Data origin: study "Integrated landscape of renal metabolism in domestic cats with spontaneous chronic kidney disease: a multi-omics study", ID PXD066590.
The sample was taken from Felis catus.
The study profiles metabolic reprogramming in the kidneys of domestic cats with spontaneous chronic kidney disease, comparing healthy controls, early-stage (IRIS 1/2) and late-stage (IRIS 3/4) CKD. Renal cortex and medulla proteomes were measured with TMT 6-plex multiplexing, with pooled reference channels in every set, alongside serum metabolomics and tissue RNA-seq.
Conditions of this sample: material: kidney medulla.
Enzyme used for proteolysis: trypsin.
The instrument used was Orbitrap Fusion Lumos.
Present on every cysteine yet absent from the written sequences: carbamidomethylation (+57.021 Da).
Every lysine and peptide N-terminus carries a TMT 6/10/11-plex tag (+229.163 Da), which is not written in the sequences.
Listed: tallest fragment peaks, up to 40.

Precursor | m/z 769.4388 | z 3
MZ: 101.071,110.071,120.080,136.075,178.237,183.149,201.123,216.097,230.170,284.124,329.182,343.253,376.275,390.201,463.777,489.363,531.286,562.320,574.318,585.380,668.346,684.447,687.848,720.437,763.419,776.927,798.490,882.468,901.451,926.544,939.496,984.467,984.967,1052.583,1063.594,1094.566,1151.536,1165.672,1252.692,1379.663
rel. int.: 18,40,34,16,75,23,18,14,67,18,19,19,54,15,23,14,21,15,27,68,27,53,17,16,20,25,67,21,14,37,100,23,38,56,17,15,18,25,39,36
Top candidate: LLEVNQQSLLGLTHGEAVR, confident, 99%
Mods: only the fixed ones | Calculated mass: 2305.2957 Da | Error: -0.5 ppm | Bond coverage: 12 of 18 | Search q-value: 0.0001 | Observed mass: 2305.295 Da | Order not fixed by the main ion series: L2-E3, L12-T13, G15-R19
Interpreted peaks:
101.071	Q immonium
110.071	H immonium
201.123	int(SL)
216.097	int(QS)
230.170	tag ion
329.182	int(QSL)
343.253	b1
531.286	y5
585.380	b3
668.346	y6
684.447	b4
798.490	b5
882.468	y8
926.544	b6
939.496	y9
1052.583	y10
1165.672	y11
1252.692	y12